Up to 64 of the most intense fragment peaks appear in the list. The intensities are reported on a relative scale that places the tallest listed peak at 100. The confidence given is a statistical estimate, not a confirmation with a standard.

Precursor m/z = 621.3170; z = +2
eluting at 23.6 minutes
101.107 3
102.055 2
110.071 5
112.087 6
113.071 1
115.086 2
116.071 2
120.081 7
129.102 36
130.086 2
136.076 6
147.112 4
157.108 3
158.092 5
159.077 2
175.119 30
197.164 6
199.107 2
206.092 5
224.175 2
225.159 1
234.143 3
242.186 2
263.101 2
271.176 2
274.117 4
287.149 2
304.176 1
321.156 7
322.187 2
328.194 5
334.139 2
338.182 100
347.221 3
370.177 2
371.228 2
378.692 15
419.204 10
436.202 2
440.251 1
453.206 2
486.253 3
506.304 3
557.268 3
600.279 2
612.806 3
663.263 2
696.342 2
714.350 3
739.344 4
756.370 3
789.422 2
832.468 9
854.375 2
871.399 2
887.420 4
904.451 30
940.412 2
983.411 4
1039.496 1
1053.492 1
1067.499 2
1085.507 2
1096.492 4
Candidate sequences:
#1 KLEDFRDYR, probability 0.98
Chemical formula: C55H84N16O17; Matched intensity: 70%; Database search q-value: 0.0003; Neutral mass: 1240.619 Da; Stretches of unproven order: F5-R6
Explained peaks: y2 = 338.182, b7 = 904.451, y1 = 175.119, y5^2 = 378.692, int DFR = 419.204, y2-17 = 321.156, immonium F = 120.081, immonium R-17 = 112.087, immonium Y = 136.076, y1-17 = 158.092, y7-17 = 983.411, y8-17 = 1096.492, b7-17 = 887.420, y5-17 = 739.344, y5 = 756.370, y1-18 = 157.108, y8^2 = 557.268, b4 = 486.253, precursor-17^2 = 612.806, a1 = 101.107, b6 = 789.422, b2 = 242.186, y3 = 453.206, b2-18 = 224.175, y5-17^2 = 370.177, y6-17 = 854.375, immonium E = 102.055, b3 = 371.228, b8 = 1067.499, int DF = 263.101, y6 = 871.399, y6^2 = 436.202, b2-17 = 225.159, int FR = 304.176

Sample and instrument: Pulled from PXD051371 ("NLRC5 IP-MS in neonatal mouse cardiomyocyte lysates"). The sample was prepared from Mus musculus. Digestion enzyme: trypsin. Peptides were fragmented with HCD and the spectra were recorded on Q Exactive HF.